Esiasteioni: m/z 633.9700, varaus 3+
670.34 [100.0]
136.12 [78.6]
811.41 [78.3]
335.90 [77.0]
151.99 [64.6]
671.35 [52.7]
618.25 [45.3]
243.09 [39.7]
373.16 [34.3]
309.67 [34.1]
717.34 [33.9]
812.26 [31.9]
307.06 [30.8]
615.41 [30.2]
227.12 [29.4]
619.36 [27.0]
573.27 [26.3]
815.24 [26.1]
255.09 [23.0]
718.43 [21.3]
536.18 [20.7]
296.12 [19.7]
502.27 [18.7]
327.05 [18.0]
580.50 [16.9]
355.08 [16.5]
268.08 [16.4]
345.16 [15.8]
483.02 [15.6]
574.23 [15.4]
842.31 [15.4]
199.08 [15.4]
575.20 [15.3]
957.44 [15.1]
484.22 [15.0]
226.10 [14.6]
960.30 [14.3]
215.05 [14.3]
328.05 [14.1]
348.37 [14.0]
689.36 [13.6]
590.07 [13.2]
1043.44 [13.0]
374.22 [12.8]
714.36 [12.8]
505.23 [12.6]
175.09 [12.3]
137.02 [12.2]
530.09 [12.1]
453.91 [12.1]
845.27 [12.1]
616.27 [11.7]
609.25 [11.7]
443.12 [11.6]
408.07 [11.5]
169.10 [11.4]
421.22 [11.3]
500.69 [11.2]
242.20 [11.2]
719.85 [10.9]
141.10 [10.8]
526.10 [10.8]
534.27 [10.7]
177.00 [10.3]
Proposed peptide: (-17.03)-QRPAS(+79.97)LVQDTAPAETPR
Confidence: secure
Modifications: ammonia loss on the N-terminus and phosphorylation on S5 | Calculated monoisotopic mass: 1898.8888 Da | Mass error: -0.3 ppm | Explained intensity: 40% | Cleavages seen: 9 of 16 | Taxon: Mus musculus | Measured neutral mass: 1898.888 Da | Stretches of unproven order: Q1-R2, P3-Q8, T15-P16
Assigned peaks:
mz,ion
175.09,y(1)
255.09,y(2)-NH3
268.08,b(2)
309.67,b(6)-H3PO4++
335.90,y(6)++
373.16,y(3)
502.27,y(4)
505.23,b(5)-H3PO4
573.27,y(5)
580.50,b(10)++
615.41,b(12)-H3PO4++
618.25,b(6)-H3PO4
670.34,y(6)
671.35,y(6) isotope
717.34,b(7)-H3PO4
815.24,b(7) or b(15)++
842.31,y(8)
957.44,y(9)

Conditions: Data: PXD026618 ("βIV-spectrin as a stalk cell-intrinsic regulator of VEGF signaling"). The sample was sourced from Mus musculus. Conditions of this sample: material: endothelial cells; extract: phosphopeptide enrichment, TiO2. Spectra from Orbitrap Fusion Lumos. Low-resolution MS/MS; allow 0.5 m/z on fragment masses.